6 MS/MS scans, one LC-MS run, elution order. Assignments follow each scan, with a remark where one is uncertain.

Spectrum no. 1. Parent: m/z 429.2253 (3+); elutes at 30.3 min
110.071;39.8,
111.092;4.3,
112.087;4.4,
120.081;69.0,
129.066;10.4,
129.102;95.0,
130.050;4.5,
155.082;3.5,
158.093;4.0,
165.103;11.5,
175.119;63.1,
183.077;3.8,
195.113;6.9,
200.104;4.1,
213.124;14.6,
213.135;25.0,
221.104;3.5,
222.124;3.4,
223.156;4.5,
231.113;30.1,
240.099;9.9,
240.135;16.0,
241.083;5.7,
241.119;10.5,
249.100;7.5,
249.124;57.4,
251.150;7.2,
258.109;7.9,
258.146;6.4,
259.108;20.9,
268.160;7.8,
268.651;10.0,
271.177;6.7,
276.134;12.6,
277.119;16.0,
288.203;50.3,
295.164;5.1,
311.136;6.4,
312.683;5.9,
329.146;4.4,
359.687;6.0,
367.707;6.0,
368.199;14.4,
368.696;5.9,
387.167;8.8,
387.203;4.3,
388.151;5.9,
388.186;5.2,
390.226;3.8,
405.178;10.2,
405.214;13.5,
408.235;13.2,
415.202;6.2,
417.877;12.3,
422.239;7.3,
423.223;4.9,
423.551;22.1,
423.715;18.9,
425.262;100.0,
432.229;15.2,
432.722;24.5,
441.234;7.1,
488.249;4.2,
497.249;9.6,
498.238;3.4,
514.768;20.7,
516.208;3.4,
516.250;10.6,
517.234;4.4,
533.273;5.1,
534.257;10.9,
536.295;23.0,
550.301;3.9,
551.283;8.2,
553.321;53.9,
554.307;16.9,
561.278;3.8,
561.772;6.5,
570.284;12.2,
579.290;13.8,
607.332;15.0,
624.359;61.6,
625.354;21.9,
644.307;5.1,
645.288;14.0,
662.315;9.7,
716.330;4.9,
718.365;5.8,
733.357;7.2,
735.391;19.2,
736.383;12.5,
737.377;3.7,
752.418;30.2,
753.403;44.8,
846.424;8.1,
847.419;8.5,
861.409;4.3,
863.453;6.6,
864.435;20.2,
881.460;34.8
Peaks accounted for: 175.119 = y(1) +R; 288.203 = y(2) +L; 425.262 = y(3) +H; 213.135 = y(3)(2+); 553.321 = y(4) +Q; 624.359 = y(5) +A; 312.683 = y(5)(2+); 752.418 = y(6) +Q; 881.460 = y(7) +Q(deam); 441.234 = y(7)(2+); 514.768 = y(8)(2+) +F; 579.290 = y(9)(2+) +E; 258.146 = b(2) +KE; 405.214 = b(3) +F; 534.257 = b(4) +Q(deam); 662.315 = b(5) +Q; 733.357 = b(6) +A; 861.409 = b(7) +Q; 158.093 = y(1)-NH3; 271.177 = y(2)-NH3; 408.235 = y(3)-NH3; 536.295 = y(4)-NH3; 268.651 = y(4)-NH3(2+); 607.332 = y(5)-NH3; 735.391 = y(6)-NH3; 368.199 = y(6)-NH3(2+); 864.435 = y(7)-NH3; 432.722 = y(7)-NH3(2+); 570.284 = y(9)-H2O(2+); 240.135 = b(2)-H2O; 241.119 = b(2)-NH3; 387.203 = b(3)-H2O; 388.186 = b(3)-NH3; 516.250 = b(4)-H2O; 517.234 = b(4)-NH3; 644.307 = b(5)-H2O; 645.288 = b(5)-NH3; 716.330 = b(6)-NH3; 423.223 = p-H2O(3+); 423.551 = p-NH3(3+); 200.104 = internal-QA; 223.156 = internal-HL-CO; 249.124 = internal-EF-CO; 251.150 = internal-HL; 258.109 = internal-Q(deam)Q; 259.108 = internal-EF-H2O; 277.119 = internal-EF; 329.146 = internal-Q(deam)QA; 405.178 = internal-FQ(deam)Q; 110.071 = imm H; 112.087 = imm R-NH3; 120.081 = imm F
Shortlist: {"KEFQ(deam)QAQHLR": "uncertain", "KEFQQ(deam)AQHLR": "outside chance"}
The fragments leave the site open.

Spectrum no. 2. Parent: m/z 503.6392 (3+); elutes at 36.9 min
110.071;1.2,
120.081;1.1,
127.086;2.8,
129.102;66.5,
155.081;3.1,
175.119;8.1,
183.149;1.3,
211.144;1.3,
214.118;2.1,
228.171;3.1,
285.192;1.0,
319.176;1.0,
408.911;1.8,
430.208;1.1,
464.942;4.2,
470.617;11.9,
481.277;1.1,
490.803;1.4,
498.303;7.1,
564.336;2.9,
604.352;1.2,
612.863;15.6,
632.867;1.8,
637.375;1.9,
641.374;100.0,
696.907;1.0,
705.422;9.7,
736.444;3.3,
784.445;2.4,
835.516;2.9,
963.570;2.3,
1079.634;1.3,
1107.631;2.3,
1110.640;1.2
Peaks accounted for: 175.119 = y(1) +R; 498.303 = y(4) +P(ox)PL; 490.803 = y(8)(2+); 564.336 = y(9)(2+) +F; 612.863 = y(10)(2+) +P; 408.911 = y(10)(3+); 641.374 = y(11)(2+) +G; 705.422 = y(12)(2+) +K; 470.617 = y(12)(3+); 228.171 = b(2) +VK; 285.192 = b(3) +G; 481.277 = y(4)-NH3; 637.375 = y(5)-NH3; 736.444 = y(6)-NH3; 835.516 = y(7)-NH3; 963.570 = y(8)-NH3; 1110.640 = y(9)-NH3; 604.352 = y(10)-NH3(2+); 632.867 = y(11)-NH3(2+); 696.907 = y(12)-NH3(2+); 211.144 = b(2)-NH3; 1107.631 = b(10)-NH3; 127.086 = internal-GP-CO; 155.081 = internal-GP; 430.208 = internal-GPFQ; 120.081 = imm F
Shortlist: {"VKGPFQVVRP(ox)PLR": "uncertain", "VKGPFQVVRPP(ox)LR": "outside chance"}
The fragments leave the site open.

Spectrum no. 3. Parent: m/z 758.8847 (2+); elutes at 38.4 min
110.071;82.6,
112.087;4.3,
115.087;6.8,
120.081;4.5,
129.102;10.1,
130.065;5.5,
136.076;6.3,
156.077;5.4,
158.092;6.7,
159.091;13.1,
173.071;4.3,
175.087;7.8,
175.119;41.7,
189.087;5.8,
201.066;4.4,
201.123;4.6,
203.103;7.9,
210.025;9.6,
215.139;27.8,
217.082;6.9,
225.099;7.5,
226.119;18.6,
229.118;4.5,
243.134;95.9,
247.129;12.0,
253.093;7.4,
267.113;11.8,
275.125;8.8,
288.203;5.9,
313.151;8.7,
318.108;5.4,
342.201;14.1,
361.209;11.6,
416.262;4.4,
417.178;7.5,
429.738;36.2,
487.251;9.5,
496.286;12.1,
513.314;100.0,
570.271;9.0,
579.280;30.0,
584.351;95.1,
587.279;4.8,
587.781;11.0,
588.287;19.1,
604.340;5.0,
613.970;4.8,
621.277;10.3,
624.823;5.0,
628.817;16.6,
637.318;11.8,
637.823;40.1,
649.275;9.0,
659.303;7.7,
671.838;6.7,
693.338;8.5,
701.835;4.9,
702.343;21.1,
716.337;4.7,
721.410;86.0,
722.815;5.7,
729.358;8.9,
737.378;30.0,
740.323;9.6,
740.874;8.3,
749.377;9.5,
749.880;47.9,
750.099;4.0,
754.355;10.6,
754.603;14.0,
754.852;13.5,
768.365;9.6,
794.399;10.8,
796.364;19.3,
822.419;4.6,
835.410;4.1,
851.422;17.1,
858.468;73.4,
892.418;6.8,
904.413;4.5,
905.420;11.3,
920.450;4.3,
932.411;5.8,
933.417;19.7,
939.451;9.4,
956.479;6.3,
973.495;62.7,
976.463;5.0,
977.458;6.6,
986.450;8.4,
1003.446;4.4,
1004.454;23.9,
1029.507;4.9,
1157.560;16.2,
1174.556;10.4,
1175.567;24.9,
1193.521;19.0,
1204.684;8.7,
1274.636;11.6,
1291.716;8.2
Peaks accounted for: 175.119 = y(1) +R; 288.203 = y(2) +L; 416.262 = y(3) +Q; 513.314 = y(4) +P; 584.351 = y(5) +A; 721.410 = y(6) +H; 361.209 = y(6)(2+); 858.468 = y(7) +H; 429.738 = y(7)(2+); 973.495 = y(8) +D; 487.251 = y(8)(2+); 1175.567 = y(9) +W(ox); 588.287 = y(9)(2+); 1274.636 = y(10) +V; 637.823 = y(10)(2+); 702.343 = y(11)(2+) +E; 243.134 = b(2) +IE; 342.201 = b(3) +V; 659.303 = b(5) +W(ox)D; 796.364 = b(6) +H; 933.417 = b(7) +H; 1004.454 = b(8) +A; 158.092 = y(1)-NH3; 496.286 = y(4)-NH3; 1157.560 = y(9)-H2O; 579.280 = y(9)-H2O(2+); 628.817 = y(10)-H2O(2+); 693.338 = y(11)-H2O(2+); 986.450 = b(8)-H2O; 215.139 = a(2); 768.365 = a(6); 905.420 = a(7); 976.463 = a(8); 749.880 = p-H2O(2+); 201.123 = internal-EV-CO; 225.099 = internal-DH-CO; 226.119 = internal-PQ; 229.118 = internal-EV; 247.129 = internal-HH-CO; 253.093 = internal-DH; 275.125 = internal-HH; 318.108 = internal-W(ox)D; 417.178 = internal-VW(ox)D; 110.071 = imm H; 112.087 = imm R-NH3; 159.091 = imm W
Shortlist: {"IEVW(ox)DHHAPQLR": "probable"}

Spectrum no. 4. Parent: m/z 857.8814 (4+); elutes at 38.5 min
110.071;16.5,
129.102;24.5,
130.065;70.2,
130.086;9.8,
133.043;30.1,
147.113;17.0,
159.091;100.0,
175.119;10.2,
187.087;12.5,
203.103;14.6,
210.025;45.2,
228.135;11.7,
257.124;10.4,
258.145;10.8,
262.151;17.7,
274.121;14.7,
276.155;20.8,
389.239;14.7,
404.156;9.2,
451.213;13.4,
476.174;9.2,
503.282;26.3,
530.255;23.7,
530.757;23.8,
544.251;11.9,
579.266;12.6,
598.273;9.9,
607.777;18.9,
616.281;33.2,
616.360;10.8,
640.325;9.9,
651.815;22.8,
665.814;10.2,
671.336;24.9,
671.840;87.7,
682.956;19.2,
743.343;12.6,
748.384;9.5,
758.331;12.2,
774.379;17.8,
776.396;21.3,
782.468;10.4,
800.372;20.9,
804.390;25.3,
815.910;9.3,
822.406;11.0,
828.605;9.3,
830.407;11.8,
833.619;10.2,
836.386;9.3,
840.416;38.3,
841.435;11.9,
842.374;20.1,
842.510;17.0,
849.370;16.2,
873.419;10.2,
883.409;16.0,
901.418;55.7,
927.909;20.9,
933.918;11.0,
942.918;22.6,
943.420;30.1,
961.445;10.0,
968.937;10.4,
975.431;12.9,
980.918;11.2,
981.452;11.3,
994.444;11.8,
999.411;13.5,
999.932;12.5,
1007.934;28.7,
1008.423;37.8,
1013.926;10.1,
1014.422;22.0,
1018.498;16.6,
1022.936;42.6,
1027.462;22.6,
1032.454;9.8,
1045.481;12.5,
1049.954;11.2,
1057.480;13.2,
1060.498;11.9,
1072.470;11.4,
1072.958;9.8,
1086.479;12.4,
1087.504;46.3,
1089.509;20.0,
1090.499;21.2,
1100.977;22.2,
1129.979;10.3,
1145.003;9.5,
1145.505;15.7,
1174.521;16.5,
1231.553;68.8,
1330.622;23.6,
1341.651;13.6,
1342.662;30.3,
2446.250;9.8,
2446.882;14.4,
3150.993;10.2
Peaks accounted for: 147.113 = y(1) +K; 276.155 = y(2) +E; 389.239 = y(3) +L; 503.282 = y(4) +N; 616.360 = y(5) +I; 776.396 = y(6) +C(cam); 1018.498 = y(8) +NQ; 1049.954 = y(16)(2+); 274.121 = b(2) +LC(cam); 743.343 = b(6); 800.372 = b(7) +G; 901.418 = b(8) +T; 451.213 = b(8)(2+); 1087.504 = b(9) +W; 544.251 = b(9)(2+); 1174.521 = b(10) +S; 1231.553 = b(11) +G; 616.281 = b(11)(2+); 1330.622 = b(12) +V; 665.814 = b(12)(2+); 980.918 = b(18)(2+); 129.102 = y(1)-H2O; 130.086 = y(1)-NH3; 258.145 = y(2)-H2O; 883.409 = b(8)-H2O; 873.419 = a(8); 404.156 = internal-SGVC(cam); 133.043 = imm C(cam); 159.091 = imm W
Shortlist: {"LC(cam)ERPSGTWSGVC(cam)GNNNAC(cam)K(hex)NQC(cam)INLEK": "probable"}

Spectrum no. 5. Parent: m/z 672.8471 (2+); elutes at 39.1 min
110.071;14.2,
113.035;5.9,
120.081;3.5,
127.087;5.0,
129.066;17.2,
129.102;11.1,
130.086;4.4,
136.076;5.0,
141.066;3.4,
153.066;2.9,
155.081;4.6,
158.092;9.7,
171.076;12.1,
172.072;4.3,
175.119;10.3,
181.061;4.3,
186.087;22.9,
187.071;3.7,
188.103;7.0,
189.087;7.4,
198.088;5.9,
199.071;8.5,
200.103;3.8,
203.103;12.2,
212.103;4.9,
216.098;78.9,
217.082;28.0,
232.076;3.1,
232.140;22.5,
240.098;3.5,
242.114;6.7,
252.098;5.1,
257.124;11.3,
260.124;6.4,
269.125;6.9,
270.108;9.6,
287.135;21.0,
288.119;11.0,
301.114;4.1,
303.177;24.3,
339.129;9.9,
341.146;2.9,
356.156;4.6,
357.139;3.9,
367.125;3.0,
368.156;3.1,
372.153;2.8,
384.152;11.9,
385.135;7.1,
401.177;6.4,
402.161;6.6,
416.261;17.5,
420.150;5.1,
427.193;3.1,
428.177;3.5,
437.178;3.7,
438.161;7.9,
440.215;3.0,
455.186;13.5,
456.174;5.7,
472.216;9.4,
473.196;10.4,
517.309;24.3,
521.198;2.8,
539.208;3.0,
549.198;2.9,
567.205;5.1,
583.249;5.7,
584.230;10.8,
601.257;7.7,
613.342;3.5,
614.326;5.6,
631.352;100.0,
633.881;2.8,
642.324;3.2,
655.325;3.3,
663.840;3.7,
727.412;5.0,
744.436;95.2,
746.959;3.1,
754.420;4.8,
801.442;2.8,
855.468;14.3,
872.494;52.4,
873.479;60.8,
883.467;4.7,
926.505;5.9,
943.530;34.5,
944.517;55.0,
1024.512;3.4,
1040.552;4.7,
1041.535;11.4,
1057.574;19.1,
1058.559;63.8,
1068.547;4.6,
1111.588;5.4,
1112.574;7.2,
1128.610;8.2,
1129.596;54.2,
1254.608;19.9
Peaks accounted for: 175.119 = y(1) +R; 232.140 = y(2) +G; 303.177 = y(3) +A; 416.261 = y(4) +L; 517.309 = y(5) +T; 631.352 = y(6) +N; 744.436 = y(7) +I; 872.494 = y(8) +Q; 943.530 = y(9) +A; 1058.559 = y(10) +N(deam); 1129.596 = y(11) +A; 216.098 = b(2) +TN; 287.135 = b(3) +A; 402.161 = b(4) +N(deam); 473.196 = b(5) +A; 601.257 = b(6) +Q; 158.092 = y(1)-NH3; 613.342 = y(6)-H2O; 614.326 = y(6)-NH3; 727.412 = y(7)-NH3; 855.468 = y(8)-NH3; 926.505 = y(9)-NH3; 1040.552 = y(10)-H2O; 1041.535 = y(10)-NH3; 1111.588 = y(11)-H2O; 1112.574 = y(11)-NH3; 198.088 = b(2)-H2O; 199.071 = b(2)-NH3; 269.125 = b(3)-H2O; 270.108 = b(3)-NH3; 384.152 = b(4)-H2O; 385.135 = b(4)-NH3; 455.186 = b(5)-H2O; 456.174 = b(5)-NH3; 583.249 = b(6)-H2O; 584.230 = b(6)-NH3; 1024.512 = b(10)-H2O; 188.103 = a(2); 663.840 = p-H2O(2+); 129.066 = internal-AG; 186.087 = internal-NA; 187.071 = internal-AN(deam); 200.103 = internal-AQ; 301.114 = internal-NAN(deam); 372.153 = internal-NAN(deam)A
Shortlist: {"TNAN(deam)AQINTLAGR": "probable"}

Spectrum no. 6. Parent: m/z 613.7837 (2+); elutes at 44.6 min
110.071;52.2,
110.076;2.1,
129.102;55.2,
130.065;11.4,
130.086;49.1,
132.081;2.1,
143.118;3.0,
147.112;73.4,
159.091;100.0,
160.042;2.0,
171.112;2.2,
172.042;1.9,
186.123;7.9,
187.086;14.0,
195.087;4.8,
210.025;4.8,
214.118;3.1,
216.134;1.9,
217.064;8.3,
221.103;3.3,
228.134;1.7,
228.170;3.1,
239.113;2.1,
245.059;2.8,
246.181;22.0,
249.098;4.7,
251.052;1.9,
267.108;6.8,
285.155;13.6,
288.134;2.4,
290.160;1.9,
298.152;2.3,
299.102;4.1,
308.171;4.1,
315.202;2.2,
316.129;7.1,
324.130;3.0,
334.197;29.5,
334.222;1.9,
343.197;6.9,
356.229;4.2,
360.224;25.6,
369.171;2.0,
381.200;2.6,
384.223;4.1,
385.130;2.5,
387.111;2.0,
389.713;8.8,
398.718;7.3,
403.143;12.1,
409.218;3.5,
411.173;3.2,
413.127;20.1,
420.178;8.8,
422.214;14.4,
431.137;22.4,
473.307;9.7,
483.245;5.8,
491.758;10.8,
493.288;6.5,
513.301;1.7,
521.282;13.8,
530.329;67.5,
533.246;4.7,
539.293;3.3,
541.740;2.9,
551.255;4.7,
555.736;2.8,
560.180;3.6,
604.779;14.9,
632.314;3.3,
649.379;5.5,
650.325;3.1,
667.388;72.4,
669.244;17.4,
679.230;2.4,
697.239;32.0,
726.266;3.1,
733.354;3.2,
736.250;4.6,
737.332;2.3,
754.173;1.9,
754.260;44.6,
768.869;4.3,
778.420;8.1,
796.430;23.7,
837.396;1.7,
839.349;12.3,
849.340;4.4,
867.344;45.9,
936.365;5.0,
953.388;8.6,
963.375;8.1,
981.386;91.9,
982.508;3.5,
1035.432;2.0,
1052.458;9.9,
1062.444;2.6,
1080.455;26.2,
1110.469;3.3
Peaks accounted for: 147.112 = y(1) +K; 246.181 = y(2) +V; 360.224 = y(3) +N; 473.307 = y(4) +I; 530.329 = y(5) +G; 667.388 = y(6) +H; 334.197 = y(6)(2+); 796.430 = y(7) +E; 398.718 = y(7)(2+); 982.508 = y(8) +W; 491.758 = y(8)(2+); 245.059 = b(2) +C(pyrocam)T; 431.137 = b(3) +W; 560.180 = b(4) +E; 697.239 = b(5) +H; 754.260 = b(6) +G; 867.344 = b(7) +I; 981.386 = b(8) +N; 1080.455 = b(9) +V; 129.102 = y(1)-H2O; 130.086 = y(1)-NH3; 228.170 = y(2)-H2O; 343.197 = y(3)-NH3; 513.301 = y(5)-NH3; 778.420 = y(7)-H2O; 389.713 = y(7)-H2O(2+); 483.245 = y(8)-NH3(2+); 413.127 = b(3)-H2O; 679.230 = b(5)-H2O; 736.250 = b(6)-H2O; 849.340 = b(7)-H2O; 963.375 = b(8)-H2O; 1062.444 = b(9)-H2O; 217.064 = a(2); 403.143 = a(3); 669.244 = a(5); 726.266 = a(6); 839.349 = a(7); 953.388 = a(8); 1052.458 = a(9); 604.779 = p-H2O(2+); 143.118 = internal-GI-CO; 171.112 = internal-GI; 186.123 = internal-NV-CO; 195.087 = internal-HG; 214.118 = internal-NV; 228.134 = internal-IN; 239.113 = internal-EH-CO; 249.098 = internal-EH-H2O; 267.108 = internal-EH; 285.155 = internal-GIN; 288.134 = internal-TW; 308.171 = internal-HGI; 316.129 = internal-WE; 324.130 = internal-EHG; 384.223 = internal-GINV; 422.214 = internal-HGIN; 110.071 = imm H; 159.091 = imm W
Shortlist: {"C(pyrocam)TWEHGINVK": "favoured"}

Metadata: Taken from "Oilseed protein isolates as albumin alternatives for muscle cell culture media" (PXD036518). The study tests bulk oilseed protein isolates from rapeseed, cottonseed and soybean as cheap replacements for recombinant albumin in serum-free media for bovine muscle stem cells. The isolates were characterized by shotgun proteomics to relate their protein composition to their function in culture. Sample details: organism: Brassica napus; material: rapeseed protein isolate; extract: alkaline extraction, acid precipitation, soluble at pH 7.2, ultrafiltration 3 kDa. Digestion protease: trypsin. Which instrument and fragmentation? Orbitrap Exploris 480 and HCD.